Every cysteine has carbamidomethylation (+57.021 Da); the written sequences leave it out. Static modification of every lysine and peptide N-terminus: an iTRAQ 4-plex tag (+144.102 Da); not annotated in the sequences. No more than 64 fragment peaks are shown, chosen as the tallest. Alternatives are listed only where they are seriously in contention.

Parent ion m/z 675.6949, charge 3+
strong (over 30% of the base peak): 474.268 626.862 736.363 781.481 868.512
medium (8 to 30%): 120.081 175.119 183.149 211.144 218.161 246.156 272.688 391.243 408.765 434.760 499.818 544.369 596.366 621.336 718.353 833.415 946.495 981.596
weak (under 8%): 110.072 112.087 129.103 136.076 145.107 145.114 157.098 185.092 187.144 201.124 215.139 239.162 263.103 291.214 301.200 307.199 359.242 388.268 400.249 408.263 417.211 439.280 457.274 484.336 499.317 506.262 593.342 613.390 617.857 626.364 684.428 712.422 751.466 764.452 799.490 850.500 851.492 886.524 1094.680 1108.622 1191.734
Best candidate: TLDFDPLLSPAS[Phospho]PKR (99%)
PTMs: phosphorylation on S12
Calculated mass: 2024.0587 Da
Matched intensity: 74%
Bond coverage: 9 of 14
Protein: Akirin-2 (Akirin2, B1AXD8)
Measured neutral mass: 2024.063 Da
Stretches of unproven order: L8-S12, P13-K14
Marked peaks: y1 (175.119); y3 (544.369); y3(2+) (272.688); b1 (246.156); b2 (359.242); b3 (474.268); b4 (621.336); b5 (736.363); b6 (833.415); b7 (946.495); y4-H3PO4 (613.390); y4-H3PO4(2+) (307.199); y5-H3PO4 (684.428); y6-H3PO4 (781.481); y6-H3PO4(2+) (391.243); y7-H3PO4 (868.512); y7-H3PO4(2+) (434.760); y8-H3PO4 (981.596); y9-H3PO4 (1094.680); y10-H3PO4 (1191.734); y10-H3PO4(2+) (596.366); b5-H2O (718.353); a1 (218.161); a4 (593.342); int SP-CO (157.098); int PL-CO (183.149); int SP (185.092); int LS (201.124); int PL (211.144); int DF (263.103); immonium R-NH3 (112.087); immonium F (120.081)

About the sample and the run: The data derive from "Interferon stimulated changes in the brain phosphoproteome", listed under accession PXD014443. This sample is of Mus musculus origin. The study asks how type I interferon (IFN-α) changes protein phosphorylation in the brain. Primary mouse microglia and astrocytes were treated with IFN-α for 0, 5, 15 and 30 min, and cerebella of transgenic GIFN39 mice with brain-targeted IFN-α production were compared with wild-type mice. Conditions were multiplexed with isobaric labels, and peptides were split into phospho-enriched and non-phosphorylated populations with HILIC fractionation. Sample conditions: material: primary astrocytes; extract: singly phosphorylated peptides; fraction: 2. Proteolysis was carried out with trypsin. Data acquired on Q Exactive.